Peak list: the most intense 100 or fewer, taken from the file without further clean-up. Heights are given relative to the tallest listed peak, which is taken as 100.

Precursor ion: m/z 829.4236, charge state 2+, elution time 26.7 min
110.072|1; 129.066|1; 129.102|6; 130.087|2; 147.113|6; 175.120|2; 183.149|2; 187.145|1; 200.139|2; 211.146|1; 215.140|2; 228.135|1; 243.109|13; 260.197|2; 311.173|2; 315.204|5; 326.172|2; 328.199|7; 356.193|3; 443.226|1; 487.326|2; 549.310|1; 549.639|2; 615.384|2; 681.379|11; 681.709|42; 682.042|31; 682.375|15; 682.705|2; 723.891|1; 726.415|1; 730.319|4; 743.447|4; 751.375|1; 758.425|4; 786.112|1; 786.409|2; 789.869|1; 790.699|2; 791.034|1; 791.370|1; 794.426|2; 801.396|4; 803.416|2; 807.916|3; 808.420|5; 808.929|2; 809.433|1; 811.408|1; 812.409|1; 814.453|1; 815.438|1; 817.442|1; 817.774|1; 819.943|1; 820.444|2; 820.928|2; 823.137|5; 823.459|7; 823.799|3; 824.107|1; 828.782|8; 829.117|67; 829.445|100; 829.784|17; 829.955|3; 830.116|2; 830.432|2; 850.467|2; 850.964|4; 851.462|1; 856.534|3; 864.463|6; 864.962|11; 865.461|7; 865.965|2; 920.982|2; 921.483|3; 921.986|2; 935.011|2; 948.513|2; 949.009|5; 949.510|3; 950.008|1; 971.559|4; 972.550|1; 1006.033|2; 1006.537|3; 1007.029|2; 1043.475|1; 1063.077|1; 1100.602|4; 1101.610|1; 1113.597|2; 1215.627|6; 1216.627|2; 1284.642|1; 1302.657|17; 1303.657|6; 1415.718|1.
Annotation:
| m/z | ion |
|---|---|
| 147.113 | y1 +K |
| 260.197 | y2 +L |
| 487.326 | y4 +NI |
| 615.384 | y5 +Q |
| 743.447 | y6 +Q |
| 856.534 | y7 +I |
| 971.559 | y8 +D |
| 1100.602 | y9 +E |
| 1215.627 | y10 +D |
| 1302.657 | y11 +S |
| 129.066 | b2 +AG |
| 243.109 | b3 +N |
| 356.193 | b4 +I |
| 443.226 | b5 +S |
| 1043.475 | b10 |
| 129.102 | y1-H2O |
| 130.087 | y1-NH3 |
| 726.415 | y6-NH3 |
| 1284.642 | y11-H2O |
| 328.199 | a4 |
| 1101.610 | y9 iso1 |
| 1216.627 | y10 iso1 |
| 1303.657 | y11 iso1 |
Proposed sequence: AGNISDEDIQQNILK 0.99
Modifications: none
Molecular formula: C69H116N20O27
Precursor mass error: +0.5 ppm
Backbone bonds with an ion: 12 of 14
Source protein: ATP/GTP-binding site motif A (P-loop) (MMP0632, Q6LZJ5)
Neutral mass: 1656.833 Da
Order not fixed by the main ion series: A1-G2, N12-I13

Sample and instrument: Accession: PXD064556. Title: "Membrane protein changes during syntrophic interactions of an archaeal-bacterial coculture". Organisms in this study: Nitratidesulfovibrio vulgaris str. Hildenborough and Methanococcus maripaludis S2. Digestion: trypsin. Mass spectrometer Orbitrap Exploris 480, fragmentation HCD.